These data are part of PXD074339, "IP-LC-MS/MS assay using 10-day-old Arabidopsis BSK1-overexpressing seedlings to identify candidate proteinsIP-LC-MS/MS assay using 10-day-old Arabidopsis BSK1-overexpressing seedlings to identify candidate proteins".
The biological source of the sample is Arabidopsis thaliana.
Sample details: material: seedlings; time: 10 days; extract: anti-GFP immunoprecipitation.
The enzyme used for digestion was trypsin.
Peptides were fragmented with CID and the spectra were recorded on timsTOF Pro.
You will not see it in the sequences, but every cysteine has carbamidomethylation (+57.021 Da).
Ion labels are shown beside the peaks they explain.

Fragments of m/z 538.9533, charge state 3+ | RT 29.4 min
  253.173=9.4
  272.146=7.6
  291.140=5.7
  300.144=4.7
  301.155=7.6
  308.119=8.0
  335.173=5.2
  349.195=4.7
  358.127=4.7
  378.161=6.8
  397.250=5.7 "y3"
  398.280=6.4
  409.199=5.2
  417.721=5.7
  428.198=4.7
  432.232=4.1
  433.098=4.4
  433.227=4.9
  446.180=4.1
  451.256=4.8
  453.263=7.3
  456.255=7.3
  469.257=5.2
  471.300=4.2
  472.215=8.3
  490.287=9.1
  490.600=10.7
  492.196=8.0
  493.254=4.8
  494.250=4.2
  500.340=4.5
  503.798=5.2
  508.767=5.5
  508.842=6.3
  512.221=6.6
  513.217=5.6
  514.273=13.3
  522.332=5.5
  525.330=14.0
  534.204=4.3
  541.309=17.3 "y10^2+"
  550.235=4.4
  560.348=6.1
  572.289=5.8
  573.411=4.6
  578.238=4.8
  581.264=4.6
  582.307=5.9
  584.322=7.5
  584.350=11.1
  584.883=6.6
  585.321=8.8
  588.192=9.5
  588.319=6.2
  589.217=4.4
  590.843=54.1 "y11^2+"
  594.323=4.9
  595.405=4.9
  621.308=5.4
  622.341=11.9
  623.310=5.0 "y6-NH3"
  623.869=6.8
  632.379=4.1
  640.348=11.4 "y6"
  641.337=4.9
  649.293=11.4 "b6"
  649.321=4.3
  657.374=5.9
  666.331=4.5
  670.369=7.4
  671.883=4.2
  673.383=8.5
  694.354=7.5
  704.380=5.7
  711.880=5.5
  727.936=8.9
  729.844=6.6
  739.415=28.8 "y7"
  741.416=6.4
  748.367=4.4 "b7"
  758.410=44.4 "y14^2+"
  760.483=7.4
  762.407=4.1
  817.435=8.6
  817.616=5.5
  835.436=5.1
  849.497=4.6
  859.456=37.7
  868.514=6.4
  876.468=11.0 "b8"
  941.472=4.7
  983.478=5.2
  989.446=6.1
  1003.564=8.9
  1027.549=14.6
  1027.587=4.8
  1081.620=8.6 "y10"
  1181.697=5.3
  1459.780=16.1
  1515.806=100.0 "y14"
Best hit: VGDYVDVKVN[+0.9840]GAIHK, probability 75%
Observed mass: 1613.838 Da